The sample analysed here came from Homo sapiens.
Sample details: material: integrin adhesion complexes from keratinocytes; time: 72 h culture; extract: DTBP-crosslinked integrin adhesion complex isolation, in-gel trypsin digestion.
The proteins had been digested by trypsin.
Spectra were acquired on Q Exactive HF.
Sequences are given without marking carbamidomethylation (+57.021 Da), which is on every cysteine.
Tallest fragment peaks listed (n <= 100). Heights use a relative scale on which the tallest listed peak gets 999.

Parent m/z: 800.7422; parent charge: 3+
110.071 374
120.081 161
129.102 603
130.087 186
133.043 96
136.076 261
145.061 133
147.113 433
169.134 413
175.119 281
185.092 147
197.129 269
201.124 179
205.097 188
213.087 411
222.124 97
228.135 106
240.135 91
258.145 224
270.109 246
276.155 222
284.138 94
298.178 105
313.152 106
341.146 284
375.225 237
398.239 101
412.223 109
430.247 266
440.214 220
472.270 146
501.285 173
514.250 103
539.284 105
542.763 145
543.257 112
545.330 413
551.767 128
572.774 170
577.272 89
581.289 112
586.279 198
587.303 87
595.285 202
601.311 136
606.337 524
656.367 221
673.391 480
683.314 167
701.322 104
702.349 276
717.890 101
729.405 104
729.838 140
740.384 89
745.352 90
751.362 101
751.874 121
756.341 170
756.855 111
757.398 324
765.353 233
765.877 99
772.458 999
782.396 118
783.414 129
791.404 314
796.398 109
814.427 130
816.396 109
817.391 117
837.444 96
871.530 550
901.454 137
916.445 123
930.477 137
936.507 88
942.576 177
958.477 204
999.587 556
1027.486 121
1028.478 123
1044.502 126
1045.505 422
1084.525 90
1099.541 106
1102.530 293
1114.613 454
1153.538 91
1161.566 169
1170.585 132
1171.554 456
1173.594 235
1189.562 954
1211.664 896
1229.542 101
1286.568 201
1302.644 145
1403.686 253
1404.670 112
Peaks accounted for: immonium H at 110.071, y1-H2O at 129.102, y1-NH3 at 130.087, internal GS at 145.061, y1 at 147.113, internal SP at 185.092, internal PD at 213.087, internal VQ at 228.135, y2-H2O at 258.145, internal PDG at 270.109, y2 at 276.155, internal PDGA at 341.146, y3 at 375.225, internal AVVQ at 398.239, internal PDGAV at 440.214, b11-H2O^2 at 514.250, internal PDGAVV at 539.284, b12-H2O^2 at 542.763, b12-NH3^2 at 543.257, y5 at 545.330, b12^2 at 551.767, b13-H2O^2 at 586.279, b13^2 at 595.285, b5 at 601.311, y12^2 at 606.337, y6-NH3 at 656.367, y6 at 673.391, b15^2 at 701.322, a7 at 729.405, b16^2 at 729.838, b17-H2O^2 at 756.341, b7 at 757.398, b17^2 at 765.353, y7 at 772.458, b8 at 814.427, y8 at 871.530, b9 at 901.454, a10 at 930.477, y9 at 942.576, b10 at 958.477, y10 at 999.587, b11-H2O at 1027.486, b11-NH3 at 1028.478, y22^2 at 1044.502, b11 at 1045.505, b12-H2O at 1084.525, b12 at 1102.530, y11 at 1114.613, a13 at 1161.566, b13-H2O at 1171.554, b13 at 1189.562, y12 at 1211.664
Best candidate: KALHEGVGSGSGSPDGAVVQGLVEK + a sodium ion in place of a proton (+21.982 Da) (site open), 90%
Protein: Laminin subunit gamma-2 (LAMC2, Q13753)
Location: 795-819
Observed mass: 2399.205 Da